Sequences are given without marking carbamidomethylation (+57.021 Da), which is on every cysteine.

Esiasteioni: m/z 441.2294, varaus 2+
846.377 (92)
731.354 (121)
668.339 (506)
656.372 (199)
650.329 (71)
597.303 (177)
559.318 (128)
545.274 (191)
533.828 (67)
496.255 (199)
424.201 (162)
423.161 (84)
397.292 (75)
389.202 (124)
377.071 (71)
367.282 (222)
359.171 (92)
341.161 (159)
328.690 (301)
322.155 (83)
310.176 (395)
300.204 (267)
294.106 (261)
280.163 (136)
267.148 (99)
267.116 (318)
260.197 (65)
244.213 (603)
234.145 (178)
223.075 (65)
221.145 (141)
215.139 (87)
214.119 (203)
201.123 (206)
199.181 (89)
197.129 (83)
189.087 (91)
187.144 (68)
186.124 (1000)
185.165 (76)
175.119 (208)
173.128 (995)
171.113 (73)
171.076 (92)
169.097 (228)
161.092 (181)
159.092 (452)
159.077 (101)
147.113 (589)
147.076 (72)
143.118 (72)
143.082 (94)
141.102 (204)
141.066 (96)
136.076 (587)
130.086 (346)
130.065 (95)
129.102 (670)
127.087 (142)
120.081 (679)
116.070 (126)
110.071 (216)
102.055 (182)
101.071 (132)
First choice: NVATWYK (99%)
Molecular formula: C42H60N10O11; Explained intensity: 39%; Backbone bonds with an ion: 5 of 6; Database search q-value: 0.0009; Neutral mass: 880.444 Da; Order not fixed by the main ion series: N1-V2
Labelled peaks: 186.124 is a2, 129.102 is y1-H2O, 147.113 is y1, 136.076 is Imm-Y, 668.339 is y5, 159.092 is Imm-W, 310.176 is y2, 130.086 is y1-NH3, 214.119 is b2, 496.255 is y3, 597.303 is y4, 341.161 is internal ATW-H2O, 267.148 is b3-H2O, 359.171 is internal ATW, 650.329 is y5-H2O

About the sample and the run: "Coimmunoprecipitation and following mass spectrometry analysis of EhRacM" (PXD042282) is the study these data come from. Organism(s): Entamoeba histolytica HM-1:IMSS. The sample: strain: HM-1:IMSS; material: trophozoites; genotype: empty vector (pEhEx-HA mock); treatment: DSP crosslinking; medium: BIS medium; extract: anti-HA co-immunoprecipitation eluate. The proteins had been digested by trypsin. Data were collected on Orbitrap Fusion Lumos.